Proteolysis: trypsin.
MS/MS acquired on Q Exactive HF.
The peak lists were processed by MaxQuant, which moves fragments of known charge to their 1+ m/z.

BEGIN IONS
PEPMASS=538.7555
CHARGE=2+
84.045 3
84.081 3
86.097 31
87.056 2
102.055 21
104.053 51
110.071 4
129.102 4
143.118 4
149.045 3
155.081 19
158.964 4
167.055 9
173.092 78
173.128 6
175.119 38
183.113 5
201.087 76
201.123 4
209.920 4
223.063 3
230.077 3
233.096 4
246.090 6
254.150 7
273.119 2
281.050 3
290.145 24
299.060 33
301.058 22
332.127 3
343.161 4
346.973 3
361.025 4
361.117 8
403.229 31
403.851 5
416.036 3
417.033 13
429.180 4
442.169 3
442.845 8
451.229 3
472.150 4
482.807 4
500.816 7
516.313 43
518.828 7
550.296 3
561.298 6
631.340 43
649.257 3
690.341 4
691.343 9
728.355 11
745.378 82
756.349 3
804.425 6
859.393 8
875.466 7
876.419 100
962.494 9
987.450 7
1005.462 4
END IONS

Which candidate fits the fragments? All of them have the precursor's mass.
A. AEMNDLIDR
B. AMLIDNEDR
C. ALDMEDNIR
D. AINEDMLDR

Candidate A: AEMNDLIDR.

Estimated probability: 99%
Matched peaks: 84.045 -> immonium E-H2O, 86.097 -> immonium L/I, 87.056 -> immonium N, 102.055 -> immonium E, 104.053 -> immonium M, 173.092 -> a2, 175.119 -> y1, 201.087 -> b2, 230.077 -> internal ND, 246.090 -> internal MN, 273.119 -> y2-NH3, 290.145 -> y2, 332.127 -> b3, 343.161 -> internal NDL, 361.117 -> internal MND, 403.229 -> y3, 516.313 -> y4, 631.340 -> y5, 728.355 -> y6-NH3, 745.378 -> y6, 859.393 -> y7-NH3, 876.419 -> y7, 987.450 -> y8-H2O, 1005.462 -> y8